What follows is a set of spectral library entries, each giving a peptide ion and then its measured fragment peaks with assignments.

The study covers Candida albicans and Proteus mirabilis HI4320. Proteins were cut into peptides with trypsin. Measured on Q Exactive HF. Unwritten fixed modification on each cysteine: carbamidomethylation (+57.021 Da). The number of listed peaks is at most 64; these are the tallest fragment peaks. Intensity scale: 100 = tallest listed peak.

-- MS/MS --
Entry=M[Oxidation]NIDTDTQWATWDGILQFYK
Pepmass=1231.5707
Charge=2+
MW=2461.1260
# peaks
(120.081) 17 [imm F]
(129.103) 30 [y1-H2O]
(130.087) 18 [y1-NH3]
(136.076) 71 [imm Y]
(147.113) 35 [y1]
(159.092) 11 [imm W]
(175.119) 18
(181.061) 12
(186.088) 11
(197.129) 13
(198.088) 23 [b2-CH4SO]
(199.108) 13
(217.064) 24
(217.083) 15 [internal-DT]
(227.103) 17
(233.093) 15
(233.128) 21
(235.120) 12
(242.150) 32 [internal-LQ]
(245.059) 16 [b2-NH3]
(246.089) 10
(260.198) 11
(262.086) 100 [b2]
(266.150) 10
(278.115) 13
(283.142) 17
(286.139) 11 [internal-DGI]
(294.146) 12
(299.172) 23
(310.176) 36 [y2]
(311.174) 30 [b3-CH4SO]
(327.131) 11
(347.177) 16 [a3]
(375.170) 69 [b3]
(376.155) 22
(389.220) 17 [internal-LQF]
(403.161) 10 [internal-TWD]
(415.145) 11
(426.197) 10 [b4-CH4SO]
(457.246) 37 [y3]
(473.167) 12 [b4-NH3]
(480.283) 16
(490.197) 18 [b4]
(531.220) 9 [internal-DTQW]
(543.203) 10
(567.292) 14 [y4-H2O]
(568.277) 25 [y4-NH3]
(571.336) 93
(585.307) 38 [y4]
(658.348) 10
(664.408) 13
(686.358) 21
(698.390) 44 [y5]
(868.497) 51 [y7]
(983.511) 17 [y8]
(1169.593) 23 [y9]
(1196.606) 20
(1270.647) 13 [y10]
(1271.629) 12
(1341.688) 19 [y11]
(1343.668) 10
(1444.696) 12
(1527.746) 13
(1739.882) 20
Assignment confidence: 0.99

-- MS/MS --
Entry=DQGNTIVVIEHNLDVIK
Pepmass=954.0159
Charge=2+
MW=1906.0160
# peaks
(120.081) 51
(129.066) 13
(129.102) 31 [y1-H2O]
(130.086) 20 [y1-NH3]
(133.060) 30
(136.076) 41
(147.113) 25 [y1]
(175.119) 53
(183.113) 13
(197.128) 20
(201.123) 14
(215.139) 53
(216.097) 22 [a2]
(217.133) 100
(227.066) 15 [b2-NH3]
(228.134) 18
(243.133) 26
(244.093) 52 [b2]
(245.128) 75
(255.108) 17
(260.197) 14 [y2]
(273.119) 20 [a3]
(283.143) 17
(301.114) 15 [b3]
(366.137) 13
(368.193) 13
(380.195) 12
(407.154) 15
(408.190) 24
(415.154) 17 [b4]
(457.265) 14 [y4-NH3]
(474.291) 15 [y4]
(481.166) 14
(498.194) 22 [b5-H2O]
(516.205) 26 [b5]
(537.230) 22
(584.270) 16
(585.372) 12
(587.373) 13 [y5]
(594.251) 12
(609.265) 14
(611.278) 21 [b6-H2O]
(633.332) 42
(692.376) 12
(701.415) 19 [y6]
(704.365) 53
(819.388) 18
(820.394) 26
(821.410) 39
(838.471) 22 [y7]
(867.430) 53
(920.485) 31
(967.515) 19 [y8]
(969.496) 25
(1014.493) 33
(1019.543) 14
(1080.588) 17 [y9]
(1128.541) 35
(1179.666) 19 [y10]
(1257.591) 36
(1258.579) 21
(1278.724) 26 [y11]
(1420.625) 17
(1421.644) 23
Assignment confidence: 0.99

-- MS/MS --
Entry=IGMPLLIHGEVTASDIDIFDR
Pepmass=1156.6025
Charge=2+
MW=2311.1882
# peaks
(136.076) 8
(175.119) 79 [y1]
(183.149) 39 [internal-PL-CO]
(195.088) 12 [internal-HG]
(211.144) 69 [internal-PL]
(228.171) 15
(239.175) 8
(251.151) 13 [internal-IH]
(257.132) 6
(268.165) 7
(284.197) 8
(286.119) 8
(296.233) 7
(302.153) 10 [b3]
(324.133) 12 [internal-HGE]
(324.228) 82 [internal-PLL]
(342.182) 9 [internal-MPL]
(364.234) 8 [internal-LIH]
(370.216) 14
(371.213) 10 [a4]
(381.249) 23
(399.206) 27 [b4]
(409.318) 15
(420.187) 7 [y3-NH3]
(423.197) 10 [internal-HGEV]
(436.291) 17
(437.214) 18 [y3]
(437.311) 28 [internal-PLLI]
(455.261) 6
(466.340) 10
(467.268) 7
(484.295) 16 [a5]
(494.334) 28
(512.290) 50 [b5]
(546.377) 7
(549.377) 26
(550.299) 100 [y4]
(574.370) 11 [internal-PLLIH]
(580.352) 7
(597.380) 11 [a6]
(607.421) 11
(625.375) 35 [b6]
(662.460) 8
(665.326) 10 [y5]
(738.458) 6 [b7]
(762.431) 7
(778.409) 53 [y6]
(787.873) 15 [y14²⁺]
(847.522) 6 [a8]
(875.523) 13 [b8]
(980.473) 14 [y8]
(1025.451) 7
(1051.505) 12 [y9]
(1061.591) 6 [b10]
(1152.552) 28 [y10]
(1251.621) 21 [y11]
(1369.687) 19
(1380.662) 13 [y12]
(1400.627) 9
(1433.688) 8
(1437.685) 68 [y13]
(1574.747) 74 [y14]
(1687.831) 24 [y15]
(1800.928) 6 [y16]
Assignment confidence: 0.99

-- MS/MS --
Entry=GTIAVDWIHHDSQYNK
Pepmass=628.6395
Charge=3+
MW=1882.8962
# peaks
(120.081) 10
(129.103) 73 [y1-H2O]
(130.087) 19 [y1-NH3]
(131.082) 19 [y2²⁺]
(136.076) 100 [imm Y]
(141.066) 16 [b2-H2O]
(143.118) 28
(147.113) 30 [y1]
(157.134) 71
(159.077) 14 [b2]
(159.092) 58 [imm W]
(169.133) 8
(171.113) 12
(175.120) 29
(180.102) 13
(183.150) 20
(185.092) 9
(185.129) 46
(187.145) 13
(197.128) 14
(199.181) 8
(204.134) 12
(209.093) 9
(226.118) 18
(226.155) 11
(235.144) 37
(244.130) 15 [y2-NH3]
(249.091) 16
(254.151) 55 [b3-H2O]
(261.156) 32 [y2]
(263.142) 8
(272.162) 12 [b3]
(274.119) 14
(277.086) 14
(286.140) 20 [internal-AVD]
(302.116) 18
(319.160) 11
(332.165) 9
(343.198) 10 [b4]
(378.168) 16
(389.252) 15
(401.183) 11 [internal-VDW]
(402.192) 8
(424.220) 12 [y3]
(429.199) 9
(444.225) 13
(472.220) 13 [internal-AVDW]
(501.270) 8
(518.294) 36
(633.323) 35
(639.308) 16 [y5]
(681.405) 12
(754.337) 14 [y6]
(768.308) 8
(796.386) 48
(818.439) 8
(891.394) 29 [y7]
(907.412) 9
(925.427) 47
(935.411) 13
(1008.468) 32
(1009.453) 13
(1028.449) 23 [y8]
(1072.456) 8
Assignment confidence: 0.99